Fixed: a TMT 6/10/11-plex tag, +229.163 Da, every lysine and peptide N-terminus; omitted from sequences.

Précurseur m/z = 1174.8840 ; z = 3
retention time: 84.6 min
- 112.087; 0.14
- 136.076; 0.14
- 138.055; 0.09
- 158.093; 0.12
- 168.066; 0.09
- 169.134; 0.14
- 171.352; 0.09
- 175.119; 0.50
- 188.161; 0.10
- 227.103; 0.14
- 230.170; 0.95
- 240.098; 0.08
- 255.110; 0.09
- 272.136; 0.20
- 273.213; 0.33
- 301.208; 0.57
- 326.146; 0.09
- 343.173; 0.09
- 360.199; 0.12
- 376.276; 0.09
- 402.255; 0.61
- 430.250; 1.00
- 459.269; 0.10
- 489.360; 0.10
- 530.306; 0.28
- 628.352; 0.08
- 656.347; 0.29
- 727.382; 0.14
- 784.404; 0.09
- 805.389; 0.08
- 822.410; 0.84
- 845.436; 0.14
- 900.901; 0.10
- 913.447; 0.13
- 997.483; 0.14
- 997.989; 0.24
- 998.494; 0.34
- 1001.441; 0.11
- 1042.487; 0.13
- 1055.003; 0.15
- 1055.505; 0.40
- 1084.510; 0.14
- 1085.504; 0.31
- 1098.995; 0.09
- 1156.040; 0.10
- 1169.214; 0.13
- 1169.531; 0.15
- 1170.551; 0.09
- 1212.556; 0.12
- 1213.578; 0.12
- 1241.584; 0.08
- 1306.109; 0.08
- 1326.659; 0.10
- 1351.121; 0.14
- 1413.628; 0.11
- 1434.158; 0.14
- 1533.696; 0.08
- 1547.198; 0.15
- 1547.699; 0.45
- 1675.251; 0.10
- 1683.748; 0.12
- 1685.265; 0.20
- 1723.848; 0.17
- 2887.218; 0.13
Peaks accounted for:
175.119 y1 +R
360.199 y3 +AN
459.269 y4 +V
530.306 y5 +A
822.410 y7 +YE
1084.510 y9 +FD
1212.556 y10 +Q
997.483 y18²⁺
1055.003 y19²⁺ +D
301.208 b1 +A
430.250 b2 +E
656.347 b4 +PE
727.382 b5 +A
784.404 b6 +G
913.447 b7 +E
1042.487 b8 +E
1170.551 b9 +Q
1241.584 b10 +A
1413.628 b12 +GD
1098.995 b20²⁺
158.093 y1-NH3
272.136 y2-NH3
343.173 y3-NH3
805.389 y7-NH3
273.213 a1
402.255 a2
628.352 a4
227.103 int. EP
112.087 R-NH3 immonium
136.076 Y immonium
230.170 whole tag
997.989 y18²⁺ isotope
998.494 y18²⁺ 2nd isotope
1055.505 y19²⁺ isotope
1085.504 y9 isotope
Sequence: AEPEAGEEQAGDDRDSGGPVLQFDYEAVANR selected as M+1
Est. probability: 65%
Competing matches: AEPEAGEEQAGDDRDSGGPVLQ[Deamidated]FDYEAVANR (5%)
Precursor neutral mass: 3521.630 Da (M+1 peak)

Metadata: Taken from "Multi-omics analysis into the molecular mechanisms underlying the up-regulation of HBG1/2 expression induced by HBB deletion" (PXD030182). Sample origin: Homo sapiens. Conditions of this sample: strain: HUDEP2; material: cells; mixed conditions: wild type and HBB knockout. The peptides come from proteins digested with trypsin. Mass spectrometer: LTQ Orbitrap. Fragmentation method: HCD.